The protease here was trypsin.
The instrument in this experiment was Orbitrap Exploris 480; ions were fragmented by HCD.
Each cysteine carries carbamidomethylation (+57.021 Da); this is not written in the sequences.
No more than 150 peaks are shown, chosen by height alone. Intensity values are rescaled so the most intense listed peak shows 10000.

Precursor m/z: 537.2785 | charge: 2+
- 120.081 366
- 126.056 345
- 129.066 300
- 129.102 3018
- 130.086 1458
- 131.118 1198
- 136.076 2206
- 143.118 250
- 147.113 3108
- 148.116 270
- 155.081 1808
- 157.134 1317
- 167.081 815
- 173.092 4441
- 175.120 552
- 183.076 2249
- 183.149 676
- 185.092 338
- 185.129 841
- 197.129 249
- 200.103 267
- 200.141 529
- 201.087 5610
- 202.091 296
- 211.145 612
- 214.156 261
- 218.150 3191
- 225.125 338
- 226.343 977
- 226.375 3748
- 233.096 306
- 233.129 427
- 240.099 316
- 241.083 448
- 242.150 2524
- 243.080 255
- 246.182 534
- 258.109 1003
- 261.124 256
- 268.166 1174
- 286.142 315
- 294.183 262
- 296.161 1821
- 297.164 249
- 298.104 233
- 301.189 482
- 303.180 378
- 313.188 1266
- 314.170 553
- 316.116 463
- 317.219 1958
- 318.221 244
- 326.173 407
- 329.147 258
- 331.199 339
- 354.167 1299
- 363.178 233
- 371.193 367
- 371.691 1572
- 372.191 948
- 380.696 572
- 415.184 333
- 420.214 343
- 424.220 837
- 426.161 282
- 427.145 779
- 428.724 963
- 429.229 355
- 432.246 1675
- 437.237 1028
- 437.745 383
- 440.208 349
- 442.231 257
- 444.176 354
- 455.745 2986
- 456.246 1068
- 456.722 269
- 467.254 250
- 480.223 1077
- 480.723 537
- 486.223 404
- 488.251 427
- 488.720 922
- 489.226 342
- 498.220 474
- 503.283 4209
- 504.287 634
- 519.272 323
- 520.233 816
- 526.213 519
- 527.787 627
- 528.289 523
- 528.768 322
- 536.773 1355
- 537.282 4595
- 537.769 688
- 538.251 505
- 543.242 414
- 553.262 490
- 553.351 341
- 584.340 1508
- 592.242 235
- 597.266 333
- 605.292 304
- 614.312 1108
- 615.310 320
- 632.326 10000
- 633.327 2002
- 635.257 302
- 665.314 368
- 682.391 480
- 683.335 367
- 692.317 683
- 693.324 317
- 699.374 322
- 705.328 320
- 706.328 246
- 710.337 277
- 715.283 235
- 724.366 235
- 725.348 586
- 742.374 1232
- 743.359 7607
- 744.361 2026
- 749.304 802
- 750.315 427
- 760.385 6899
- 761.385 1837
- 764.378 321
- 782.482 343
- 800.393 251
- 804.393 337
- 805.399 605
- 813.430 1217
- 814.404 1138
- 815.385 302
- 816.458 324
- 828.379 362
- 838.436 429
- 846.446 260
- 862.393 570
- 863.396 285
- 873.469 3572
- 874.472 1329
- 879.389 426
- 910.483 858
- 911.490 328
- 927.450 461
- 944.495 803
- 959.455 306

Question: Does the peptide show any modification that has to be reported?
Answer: Nope.

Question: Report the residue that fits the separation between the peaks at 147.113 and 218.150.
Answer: The spacing comes out at 71.037. That corresponds to alanine (A), residue mass 71.037.

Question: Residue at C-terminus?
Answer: K = lysine.

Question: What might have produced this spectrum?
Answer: {"EALQEADVAK": 0.99}

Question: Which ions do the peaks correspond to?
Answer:
m/z 147.113: y1
m/z 218.150: y2
m/z 317.219: y3
m/z 432.246: y4
m/z 503.283: y5
m/z 632.326: y6
m/z 760.385: y7
m/z 380.696: y7++
m/z 873.469: y8
m/z 437.237: y8++
m/z 201.087: b2
m/z 314.170: b3
m/z 442.231: b4
m/z 927.450: b9
m/z 129.102: y1-H2O
m/z 130.086: y1-NH3
m/z 200.141: y2-H2O
m/z 614.312: y6-H2O
m/z 742.374: y7-H2O
m/z 743.359: y7-NH3
m/z 371.691: y7-H2O++
m/z 428.724: y8-NH3++
m/z 183.076: b2-H2O
m/z 296.161: b3-H2O
m/z 424.220: b4-H2O
m/z 553.262: b5-H2O
m/z 173.092: a2
m/z 528.768: prec-NH3++
m/z 537.282: prec++
m/z 157.134: AL-CO internal
m/z 185.129: AL internal
m/z 214.156: LQ-CO internal
m/z 240.099: QE-H2O internal
m/z 242.150: LQ internal
m/z 258.109: QE internal
m/z 286.142: ADV internal
m/z 298.104: EAD-H2O internal
m/z 313.188: ALQ internal
m/z 316.116: EAD internal
m/z 329.147: QEA internal
m/z 371.193: LQE internal
m/z 415.184: EADV internal
m/z 444.176: QEAD internal
m/z 148.116: y1 iso1
m/z 202.091: b2 iso1
m/z 297.164: b3-H2O iso1
m/z 318.221: y3 iso1
m/z 372.191: y7-H2O++ iso1
m/z 429.229: y8-NH3++ iso1
m/z 504.287: y5 iso1
m/z 615.310: y6-H2O iso1
m/z 633.327: y6 iso1
m/z 744.361: y7-NH3 iso1
m/z 761.385: y7 iso1
m/z 874.472: y8 iso1

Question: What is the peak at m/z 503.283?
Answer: Identity of m/z 503.283: y5 - the last 5 residues (ADVAK), charge 1+.

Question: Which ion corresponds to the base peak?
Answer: m/z 632.326 is y6: the last 6 residues (EADVAK), charge 1+.

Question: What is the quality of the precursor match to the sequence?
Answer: The theoretical value, m/z 537.2773, yields a relative error of +2.2 ppm.